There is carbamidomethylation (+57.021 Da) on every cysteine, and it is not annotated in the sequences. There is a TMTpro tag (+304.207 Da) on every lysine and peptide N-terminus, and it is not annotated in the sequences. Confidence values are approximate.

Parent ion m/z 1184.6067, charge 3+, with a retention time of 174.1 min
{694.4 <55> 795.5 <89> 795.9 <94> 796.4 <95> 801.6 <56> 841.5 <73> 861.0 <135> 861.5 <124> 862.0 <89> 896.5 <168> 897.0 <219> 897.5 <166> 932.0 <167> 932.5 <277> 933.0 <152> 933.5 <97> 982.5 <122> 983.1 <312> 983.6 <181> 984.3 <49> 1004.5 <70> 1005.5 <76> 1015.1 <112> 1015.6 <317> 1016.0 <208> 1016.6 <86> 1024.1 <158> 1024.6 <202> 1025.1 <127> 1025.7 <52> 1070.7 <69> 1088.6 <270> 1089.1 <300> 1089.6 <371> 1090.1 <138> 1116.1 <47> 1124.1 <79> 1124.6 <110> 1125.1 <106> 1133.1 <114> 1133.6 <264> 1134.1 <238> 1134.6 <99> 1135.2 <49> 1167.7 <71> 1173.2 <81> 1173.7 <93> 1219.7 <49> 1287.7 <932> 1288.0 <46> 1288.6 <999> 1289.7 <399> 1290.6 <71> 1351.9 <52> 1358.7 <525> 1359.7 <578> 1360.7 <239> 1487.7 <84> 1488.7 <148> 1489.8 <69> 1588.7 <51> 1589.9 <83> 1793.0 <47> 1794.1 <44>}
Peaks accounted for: 694.4 (y6); 841.5 (y7 +F); 1004.5 (y8 +Y); 1133.6 (y9 +E); 1287.7 (y11 +PG); 1358.7 (y12 +A); 1487.7 (y13 +E); 801.6 (b6); 1219.7 (b10); 896.5 (b16^2); 932.5 (b17^2 +A); 982.5 (b18^2 +T); 1133.1 (b21^2 +TEA); 1173.7 (y10-NH3); 1070.7 (b9-H2O); 1589.9 (b14-H2O); 1024.1 (b19-H2O^2); 1124.1 (b21-H2O^2); 1088.6 (b9 or b20-H2O^2)
Proposed peptides:
* ALALGASTVMMGSLLAATTEAPGEYFFSDGIR [90%]
PTMs: only the fixed ones
Elemental formula: C152[13C]7H252N36[15N]2O49S2
Theoretical neutral mass: 3550.8012 Da
Error: -0.8 ppm
Explained intensity: 32%
Taxon: Homo sapiens
Neutral mass: 3550.798 Da

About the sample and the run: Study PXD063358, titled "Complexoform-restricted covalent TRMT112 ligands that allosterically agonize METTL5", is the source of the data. The biological material was derived from Homo sapiens. Experimental condition: strain: Ramos; material: cells; extract: streptavidin enrichment of probe-labelled proteins (protein-directed ABPP); method: TMT multiplex, MS3, Orbitrap; multiplexed conditions: DMSO or competitors FWG-1A, FWG-1B, FWG-2A, FWG-2B (50 µM, 3 h) followed by alkyne probes FWG-3A, FWG-3B, FWG-4A, FWG-4B (10 µM, 1 h); fraction: 01. Proteolysis: trypsin. Precursor fragmentation: CID. The fragment scans are low resolution (about ±0.5 m/z).